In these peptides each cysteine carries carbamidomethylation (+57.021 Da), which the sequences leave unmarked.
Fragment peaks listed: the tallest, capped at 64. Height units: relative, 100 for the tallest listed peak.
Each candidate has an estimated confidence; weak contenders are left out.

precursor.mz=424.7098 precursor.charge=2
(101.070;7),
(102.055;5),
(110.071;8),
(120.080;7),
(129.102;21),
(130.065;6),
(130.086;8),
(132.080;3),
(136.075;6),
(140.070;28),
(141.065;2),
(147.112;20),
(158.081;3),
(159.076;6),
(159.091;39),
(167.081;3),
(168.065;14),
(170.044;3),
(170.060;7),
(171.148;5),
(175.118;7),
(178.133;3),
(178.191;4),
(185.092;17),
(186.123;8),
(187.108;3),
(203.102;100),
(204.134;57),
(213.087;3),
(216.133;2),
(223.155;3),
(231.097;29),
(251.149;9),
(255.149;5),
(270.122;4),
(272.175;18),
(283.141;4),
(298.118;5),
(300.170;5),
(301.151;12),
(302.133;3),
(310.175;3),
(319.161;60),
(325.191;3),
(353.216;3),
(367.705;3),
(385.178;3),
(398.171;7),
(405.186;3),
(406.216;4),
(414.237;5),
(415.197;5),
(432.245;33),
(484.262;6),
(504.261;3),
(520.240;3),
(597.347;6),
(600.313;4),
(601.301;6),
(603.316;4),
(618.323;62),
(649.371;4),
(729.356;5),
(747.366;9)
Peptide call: TEWLDGK
How sure: 0.99
Modifications: none; Calculated mass: 847.4076 Da; Matched intensity: 70%; Residues the ladder does not order: none
Explained peaks: 102.055 imm(E), 129.102 y1-H2O, 130.086 y1-NH3, 147.112 y1, 159.091 imm(W), 186.123 y2-H2O, 187.108 y2-NH3, 203.102 a2, 204.134 y2, 213.087 b2-H2O, 231.097 b2, 272.175 int. WL-CO, 300.170 int. WL, 301.151 y3-H2O, 302.133 y3-NH3, 319.161 y3, 414.237 y4-H2O, 415.197 int. WLD, 432.245 y4, 600.313 y5-H2O, 601.301 y5-NH3, 618.323 y5, 729.356 y6-H2O, 747.366 y6

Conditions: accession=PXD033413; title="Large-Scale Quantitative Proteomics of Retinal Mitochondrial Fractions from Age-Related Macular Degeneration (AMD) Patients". The sample originates from Homo sapiens. Conditions of this sample: material: retinal pigment epithelium, organelle-enriched fraction; clinical group: early AMD (Minnesota Grading System stage 2). Cleavage enzyme: trypsin. The mass spectrometer was Orbitrap Fusion Lumos.